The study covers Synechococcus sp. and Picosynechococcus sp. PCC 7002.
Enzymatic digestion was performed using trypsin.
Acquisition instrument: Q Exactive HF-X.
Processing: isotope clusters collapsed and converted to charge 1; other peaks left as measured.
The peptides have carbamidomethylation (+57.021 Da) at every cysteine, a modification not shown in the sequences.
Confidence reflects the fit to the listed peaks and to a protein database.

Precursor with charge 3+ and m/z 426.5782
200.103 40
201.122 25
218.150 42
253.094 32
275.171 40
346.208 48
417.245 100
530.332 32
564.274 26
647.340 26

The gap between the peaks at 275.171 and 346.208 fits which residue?
Subtraction gives 71.037, which matches the residue mass of alanine (A) (71.037).

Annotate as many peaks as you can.
218.150,y2 +AK
275.171,y3 +G
346.208,y4 +A
417.245,y5 +A
530.332,y6 +I
564.274,b5
201.122,y2-17
200.103,internal AAG
253.094,internal HD

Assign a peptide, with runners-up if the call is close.
* TPLHDLAIAAGAK (99%)

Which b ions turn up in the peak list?
b5.